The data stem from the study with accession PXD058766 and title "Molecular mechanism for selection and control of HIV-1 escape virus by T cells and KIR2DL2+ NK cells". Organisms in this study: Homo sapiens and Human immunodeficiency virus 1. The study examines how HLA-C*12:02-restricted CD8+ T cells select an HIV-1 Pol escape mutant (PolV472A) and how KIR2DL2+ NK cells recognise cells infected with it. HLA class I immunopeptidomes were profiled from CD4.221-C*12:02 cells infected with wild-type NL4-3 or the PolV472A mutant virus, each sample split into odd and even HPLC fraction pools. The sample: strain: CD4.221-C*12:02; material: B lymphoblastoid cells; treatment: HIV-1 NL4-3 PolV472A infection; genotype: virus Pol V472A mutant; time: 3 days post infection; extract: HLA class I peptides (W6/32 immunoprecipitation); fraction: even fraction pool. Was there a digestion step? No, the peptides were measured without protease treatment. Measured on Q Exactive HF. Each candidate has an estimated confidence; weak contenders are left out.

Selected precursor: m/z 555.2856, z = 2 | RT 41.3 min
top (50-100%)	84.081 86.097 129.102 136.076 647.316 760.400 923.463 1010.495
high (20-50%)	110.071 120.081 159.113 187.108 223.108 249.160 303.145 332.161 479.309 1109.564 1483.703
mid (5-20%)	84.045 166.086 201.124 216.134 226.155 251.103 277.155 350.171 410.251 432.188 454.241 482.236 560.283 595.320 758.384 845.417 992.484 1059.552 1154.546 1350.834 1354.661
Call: VSYISKEHF 0.99
Chemical formula: C52H76N12O15 | Matched intensity: 77% | Cleavages seen: 8 of 8 | Source protein: Small subunit processome component 20 homolog (UTP20, O75691) | Protein's organism: Homo sapiens | Measured neutral mass: 1108.557 Da | Residues whose order the peaks leave open: none
Assigned peaks:
166.086,y1+
303.145,y2+
432.188,y3+
560.283,y4+
647.316,y5+
760.400,y6+
923.463,y7+
1010.495,y8+
187.108,b2+
350.171,b3+
992.484,y8-H2O+
332.161,b3-H2O+
159.113,a2+
1109.564,parent+
201.124,int. IS
216.134,int. SK
223.108,int. SY-CO
249.160,int. YI-CO
251.103,int. SY
277.155,int. YI
482.236,int. SKEH
84.045,E-H2O immonium
84.081,K-NH3 immonium
86.097,L/I immonium
110.071,H immonium
120.081,F immonium
136.076,Y immonium